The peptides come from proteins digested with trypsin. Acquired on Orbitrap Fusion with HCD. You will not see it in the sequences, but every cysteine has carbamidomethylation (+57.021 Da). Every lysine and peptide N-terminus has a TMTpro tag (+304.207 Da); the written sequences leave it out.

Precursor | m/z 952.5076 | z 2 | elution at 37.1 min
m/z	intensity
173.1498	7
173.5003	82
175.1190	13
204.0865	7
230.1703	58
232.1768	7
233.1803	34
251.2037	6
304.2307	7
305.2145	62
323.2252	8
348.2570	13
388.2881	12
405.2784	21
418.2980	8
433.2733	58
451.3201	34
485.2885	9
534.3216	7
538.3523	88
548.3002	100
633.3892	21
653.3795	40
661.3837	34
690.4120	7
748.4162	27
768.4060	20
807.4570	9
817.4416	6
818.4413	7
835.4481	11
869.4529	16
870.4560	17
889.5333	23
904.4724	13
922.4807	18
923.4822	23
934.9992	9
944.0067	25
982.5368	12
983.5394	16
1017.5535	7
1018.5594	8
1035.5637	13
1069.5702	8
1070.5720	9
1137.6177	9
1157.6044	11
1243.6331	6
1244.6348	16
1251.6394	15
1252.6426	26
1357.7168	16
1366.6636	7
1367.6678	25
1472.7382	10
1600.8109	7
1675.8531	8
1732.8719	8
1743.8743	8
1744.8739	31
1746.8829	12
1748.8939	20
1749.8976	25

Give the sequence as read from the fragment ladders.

The precursor at m/z 952.5076, charge 2+, has a neutral mass of 1903.001 Da.

y ions read from the C-terminal end; the starting point is water plus a proton (19.018):
y1 451.3201: +432.3023 = K(+304.21)
y2 538.3523: +87.0322 = S
y3 653.3795: +115.0272 = D
y4 768.4060: +115.0265 = D
y5 869.4529: +101.0469 = T
y6 982.5368: +113.0839 = L/I
y7 1069.5702: +87.0334 = S
y9 1243.6331: +174.0629 = maybe S + S
Step from the last y ion to MH+: 660.37 = a gap (residues unknown)

b series, read from the N-terminus, beginning at a proton (1.007):
b1 433.2733: +432.2660 = Q with the terminal +304.21
b2 548.3002: +115.0269 = D
b3 661.3837: +113.0835 = L/I
b4 748.4162: +87.0325 = S
b5 835.4481: +87.0319 = S
b6 922.4807: +87.0326 = S
b7 1035.5637: +113.0830 = L/I
b9 1251.6394: +216.0757 = a gap that fits D + T, or E + S (order open)
b10 1366.6636: +115.0242 = D
The last b ion falls 519.33 short of MH+ minus water, which corresponds to a gap that fits K(+304.21) + S (order open)

Sequence matched: QDLSSSLTDDSK (theoretical mass 1903.003 Da). Telling L from I takes more than these masses.

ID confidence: 99%
Peak assignments:
* 305.21 = intact tag
* 405.28 = a1
* 433.27 = b1
* 451.32 = y1
* 538.35 = y2
* 548.30 = b2
* 633.39 = a3
* 653.38 = y3
* 661.38 = b3
* 748.42 = b4
* 768.41 = y4
* 807.46 = a5
* 817.44 = b5-H2O
* 835.45 = b5
* 869.45 = y5
* 870.46 = y5 iso1
* 904.47 = b6-H2O
* 922.48 = b6
* 982.54 = y6
* 1017.55 = b7-H2O
* 1018.56 = b7-H2O iso1
* 1035.56 = b7
* 1069.57 = y7
* 1070.57 = y7 iso1
* 1243.63 = y9
* 1251.64 = b9
* 1366.66 = b10